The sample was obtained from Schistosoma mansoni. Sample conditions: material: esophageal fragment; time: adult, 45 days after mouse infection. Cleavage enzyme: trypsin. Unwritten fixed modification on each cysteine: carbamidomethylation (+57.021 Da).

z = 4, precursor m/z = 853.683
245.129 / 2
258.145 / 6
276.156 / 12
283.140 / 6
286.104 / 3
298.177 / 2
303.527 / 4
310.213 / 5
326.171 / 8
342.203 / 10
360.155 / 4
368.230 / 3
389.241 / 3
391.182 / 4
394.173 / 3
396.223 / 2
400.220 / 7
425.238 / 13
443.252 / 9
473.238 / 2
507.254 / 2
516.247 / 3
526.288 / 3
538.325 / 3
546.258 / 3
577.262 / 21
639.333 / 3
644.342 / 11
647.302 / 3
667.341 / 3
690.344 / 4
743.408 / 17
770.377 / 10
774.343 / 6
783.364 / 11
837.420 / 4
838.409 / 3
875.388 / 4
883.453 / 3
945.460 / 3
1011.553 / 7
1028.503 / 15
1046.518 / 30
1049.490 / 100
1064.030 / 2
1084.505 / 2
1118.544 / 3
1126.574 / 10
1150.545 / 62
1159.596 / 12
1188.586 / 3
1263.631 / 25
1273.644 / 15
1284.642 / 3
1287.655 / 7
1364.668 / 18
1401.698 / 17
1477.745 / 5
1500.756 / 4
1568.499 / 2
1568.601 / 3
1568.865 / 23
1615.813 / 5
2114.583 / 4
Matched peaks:
276.156,y2 +EK
389.241,y3 +I
639.333,y5 +SY
770.377,y6 +M
883.453,y7 +I
1011.553,y8 +K
1126.574,y9 +D
1273.644,y10 +F
1401.698,y11 +Q
1500.756,y12 +V
400.220,b4
644.342,b6 +PF
743.408,b7 +V
945.460,b9 +SD
473.238,b9++
1046.518,b10 +T
1159.596,b11 +I
1287.655,b12 +Q
258.145,y2-H2O
1118.544,y19-NH3++
1028.503,b10-H2O
283.140,internal-QGP
360.155,internal-DPF
396.223,internal-IQGP
546.258,internal-PFVSD
647.302,internal-PFVSDT
667.341,internal-PQIDNV
Peptide matches:
#1 KVGDPFVSDTIQGPQIDNVQFDKIMSYIEK	0.99
Formula: C153H239N37O49S
Calculated mass: 3410.7068 Da
Backbone bonds with an ion: 17 of 29
Measured neutral mass: 3410.703 Da
Order not shown by the fragments: K1-D4, P5-F6, S8-D9, G13-N18, S26-Y27, E29-K30